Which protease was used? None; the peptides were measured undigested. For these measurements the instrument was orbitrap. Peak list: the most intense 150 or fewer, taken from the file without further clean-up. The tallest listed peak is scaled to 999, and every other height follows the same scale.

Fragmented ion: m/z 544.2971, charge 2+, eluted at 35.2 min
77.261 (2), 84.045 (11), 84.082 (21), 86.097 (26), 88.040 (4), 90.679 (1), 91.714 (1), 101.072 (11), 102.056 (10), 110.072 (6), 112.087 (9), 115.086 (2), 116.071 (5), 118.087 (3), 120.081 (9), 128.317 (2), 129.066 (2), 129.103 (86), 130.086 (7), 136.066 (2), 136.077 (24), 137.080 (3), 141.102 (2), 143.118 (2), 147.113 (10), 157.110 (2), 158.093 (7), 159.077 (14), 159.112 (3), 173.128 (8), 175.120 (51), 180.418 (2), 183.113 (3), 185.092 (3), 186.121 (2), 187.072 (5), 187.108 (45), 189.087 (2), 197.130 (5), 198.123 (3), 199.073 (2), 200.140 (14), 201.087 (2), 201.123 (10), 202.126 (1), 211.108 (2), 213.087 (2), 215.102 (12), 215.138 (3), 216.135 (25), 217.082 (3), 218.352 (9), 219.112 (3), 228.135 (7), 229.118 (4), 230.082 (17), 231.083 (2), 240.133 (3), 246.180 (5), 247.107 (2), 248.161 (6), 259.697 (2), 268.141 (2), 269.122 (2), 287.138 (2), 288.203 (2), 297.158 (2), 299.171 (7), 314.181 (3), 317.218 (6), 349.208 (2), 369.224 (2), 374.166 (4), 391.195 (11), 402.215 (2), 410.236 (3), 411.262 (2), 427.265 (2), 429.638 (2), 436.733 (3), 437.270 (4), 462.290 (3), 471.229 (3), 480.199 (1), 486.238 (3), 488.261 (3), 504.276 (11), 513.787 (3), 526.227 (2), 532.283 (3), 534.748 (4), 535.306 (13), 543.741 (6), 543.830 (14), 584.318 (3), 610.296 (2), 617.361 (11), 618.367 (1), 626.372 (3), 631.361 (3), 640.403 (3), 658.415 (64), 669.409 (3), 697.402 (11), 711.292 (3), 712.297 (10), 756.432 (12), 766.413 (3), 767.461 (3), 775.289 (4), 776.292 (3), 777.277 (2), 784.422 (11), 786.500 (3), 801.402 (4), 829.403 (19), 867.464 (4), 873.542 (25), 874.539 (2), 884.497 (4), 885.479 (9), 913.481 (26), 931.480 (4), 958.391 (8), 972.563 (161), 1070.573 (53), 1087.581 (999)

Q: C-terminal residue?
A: R (arginine).

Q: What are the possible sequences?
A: DAQRLISER [99%]

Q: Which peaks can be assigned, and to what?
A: 972.563 = y_8, 175.120 = y_1, 86.097 = Imm-L/I, 913.481 = b_8, 159.077 = a_2, 756.432 = y_6-NH3, 697.402 = b_6, 391.195 = y_3, 101.072 = Imm-Q, 617.361 = y_5, 504.276 = y_4, 84.045 = Imm-E-H2O, 102.056 = Imm-E, 885.479 = a_8, 112.087 = Imm-R-NH3, 158.093 = y_1-NH3, 187.072 = b_2, 884.497 = y_7-NH3, 88.040 = a_1, 374.166 = y_3-NH3, 471.229 = b_4, 584.318 = b_5, 766.413 = b_7-H2O, 669.409 = a_6, 157.110 = y_1-H2O, 349.208 = b_6²⁺, 287.138 = a_3, 618.367 = y_5 13C

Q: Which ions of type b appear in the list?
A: b2, b4, b5, b6 and b8.

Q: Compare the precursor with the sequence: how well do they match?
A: Theoretical m/z = 544.2964, thus error = +1.4 ppm.

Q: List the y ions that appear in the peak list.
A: y1, y3, y4, y5 and y8.